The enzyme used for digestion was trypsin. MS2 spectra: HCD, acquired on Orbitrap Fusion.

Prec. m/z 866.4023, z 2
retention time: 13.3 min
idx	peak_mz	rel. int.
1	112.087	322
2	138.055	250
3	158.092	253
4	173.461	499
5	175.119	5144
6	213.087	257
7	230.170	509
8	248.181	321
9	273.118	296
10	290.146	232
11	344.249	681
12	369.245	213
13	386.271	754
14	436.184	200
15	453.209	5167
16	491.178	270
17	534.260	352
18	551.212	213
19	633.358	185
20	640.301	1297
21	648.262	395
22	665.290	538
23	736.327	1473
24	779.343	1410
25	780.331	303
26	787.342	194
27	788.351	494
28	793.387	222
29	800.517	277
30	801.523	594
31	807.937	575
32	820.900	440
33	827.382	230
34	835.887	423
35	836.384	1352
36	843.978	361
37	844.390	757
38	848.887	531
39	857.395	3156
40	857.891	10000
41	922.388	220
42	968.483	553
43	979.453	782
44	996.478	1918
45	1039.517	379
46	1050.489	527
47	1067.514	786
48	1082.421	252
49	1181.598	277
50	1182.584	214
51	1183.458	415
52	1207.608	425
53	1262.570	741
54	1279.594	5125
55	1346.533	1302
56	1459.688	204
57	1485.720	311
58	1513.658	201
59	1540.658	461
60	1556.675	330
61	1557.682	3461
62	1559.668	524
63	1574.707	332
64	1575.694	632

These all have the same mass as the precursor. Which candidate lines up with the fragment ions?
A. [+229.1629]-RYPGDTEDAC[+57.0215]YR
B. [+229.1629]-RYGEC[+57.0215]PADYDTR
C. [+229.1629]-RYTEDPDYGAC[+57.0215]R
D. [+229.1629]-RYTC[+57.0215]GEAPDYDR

The answer is [+229.1629]-RYTC[+57.0215]GEAPDYDR, option D. Matched b and y ions by option: 6 for A, 6 for B, 7 for C and 17 for D.

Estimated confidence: 99%
Explained peaks: 112.087 (immonium R-NH3), 158.092 (y1-NH3), 175.119 (y1), 213.087 (internal-PD), 230.170 (cleaved tag), 273.118 (y2-NH3), 290.146 (y2), 386.271 (b1), 436.184 (y3-NH3), 453.209 (y3), 491.178 (internal-PDYD), 534.260 (b7++), 551.212 (y4-NH3), 633.358 (b3-NH3), 640.301 (b9++), 648.262 (y5-NH3), 665.290 (y5), 736.327 (y6), 779.343 (b11++), 793.387 (b4-NH3), 857.395 (precursor-H2O++), 857.891 (precursor-NH3++), 922.388 (y8), 968.483 (a6), 979.453 (b6-NH3), 996.478 (b6), 1039.517 (a7), 1050.489 (b7-NH3), 1067.514 (b7), 1082.421 (y9), 1183.458 (y10), 1262.570 (b9-NH3), 1279.594 (b9), 1346.533 (y11), 1540.658 (b11-NH3), 1557.682 (b11)